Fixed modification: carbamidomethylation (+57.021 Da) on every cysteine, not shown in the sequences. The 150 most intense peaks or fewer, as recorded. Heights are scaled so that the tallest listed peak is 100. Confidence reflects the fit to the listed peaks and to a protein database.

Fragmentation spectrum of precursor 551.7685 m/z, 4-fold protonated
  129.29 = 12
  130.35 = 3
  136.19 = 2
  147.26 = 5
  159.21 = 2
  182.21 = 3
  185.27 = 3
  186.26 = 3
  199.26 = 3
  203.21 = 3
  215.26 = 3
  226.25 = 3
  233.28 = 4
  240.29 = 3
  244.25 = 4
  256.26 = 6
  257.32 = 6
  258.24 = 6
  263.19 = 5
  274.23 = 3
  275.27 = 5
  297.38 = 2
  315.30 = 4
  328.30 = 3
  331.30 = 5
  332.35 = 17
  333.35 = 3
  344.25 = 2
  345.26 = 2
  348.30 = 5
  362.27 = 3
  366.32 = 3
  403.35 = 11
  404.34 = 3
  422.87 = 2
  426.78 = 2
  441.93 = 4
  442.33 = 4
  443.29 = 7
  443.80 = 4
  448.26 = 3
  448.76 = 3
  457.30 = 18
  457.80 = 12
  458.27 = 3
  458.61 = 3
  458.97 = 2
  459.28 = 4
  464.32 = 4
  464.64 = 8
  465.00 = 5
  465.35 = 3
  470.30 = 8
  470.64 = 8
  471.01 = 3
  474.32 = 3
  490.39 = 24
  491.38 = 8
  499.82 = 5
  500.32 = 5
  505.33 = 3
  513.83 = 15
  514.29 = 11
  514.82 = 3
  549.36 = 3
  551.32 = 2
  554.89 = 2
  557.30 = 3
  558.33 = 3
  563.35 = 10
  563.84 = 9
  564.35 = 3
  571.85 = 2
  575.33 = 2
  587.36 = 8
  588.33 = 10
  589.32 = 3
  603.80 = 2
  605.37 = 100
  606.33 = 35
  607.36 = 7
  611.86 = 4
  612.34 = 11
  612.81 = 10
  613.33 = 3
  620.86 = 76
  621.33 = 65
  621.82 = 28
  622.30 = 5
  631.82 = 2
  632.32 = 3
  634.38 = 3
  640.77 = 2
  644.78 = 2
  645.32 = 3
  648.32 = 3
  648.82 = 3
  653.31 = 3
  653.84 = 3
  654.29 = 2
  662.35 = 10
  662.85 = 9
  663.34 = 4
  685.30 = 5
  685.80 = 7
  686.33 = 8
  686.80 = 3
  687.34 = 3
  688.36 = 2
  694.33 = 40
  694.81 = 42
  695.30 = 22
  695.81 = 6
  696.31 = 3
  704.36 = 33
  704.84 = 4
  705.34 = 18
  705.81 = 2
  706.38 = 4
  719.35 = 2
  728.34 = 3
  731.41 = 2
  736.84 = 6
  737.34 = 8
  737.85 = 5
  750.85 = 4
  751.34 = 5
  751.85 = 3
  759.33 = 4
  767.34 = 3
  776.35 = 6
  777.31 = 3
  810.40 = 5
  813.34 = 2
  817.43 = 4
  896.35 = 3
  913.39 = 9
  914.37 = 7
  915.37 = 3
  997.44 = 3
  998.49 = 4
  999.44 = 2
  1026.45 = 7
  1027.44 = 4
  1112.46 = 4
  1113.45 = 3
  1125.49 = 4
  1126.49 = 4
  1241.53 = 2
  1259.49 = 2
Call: KDTETSNHLVDM[+15.9949]IVDSAGQK - 99%
Mods: oxidation on M12
Chemical formula: C90H150N26O36S
Calculated mass: 2203.0427 Da
Error: +1.0 ppm
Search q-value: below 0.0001
Observed mass: 2203.045 Da
Interpreted peaks:
129.29  y1-18 or y2-18^2
147.26  y1
244.25  b2
275.27  y2
332.35  y3
345.26  b3
403.35  y4
404.34  y4 M+1
457.30  b4-17 or b8^2
474.32  b4
490.39  y5
491.38  y5 M+1
513.83  b9^2
563.35  b10^2
575.33  b5
587.36  y6-18
588.33  y6-17
589.32  y6-17 M+1
605.37  y6
606.33  y6 M+1
620.86  b11^2 or y17^3
662.35  b6
694.33  b12^2
704.36  y7
776.35  b7
777.31  b7 M+1
817.43  y8
913.39  b8
914.37  b8 M+1

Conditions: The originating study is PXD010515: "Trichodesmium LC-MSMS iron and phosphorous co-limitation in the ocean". Organism of origin: Trichodesmium erythraeum IMS101. The protease used was trypsin. Run on Orbitrap Fusion. MS2 resolution: low (0.5 m/z tolerance).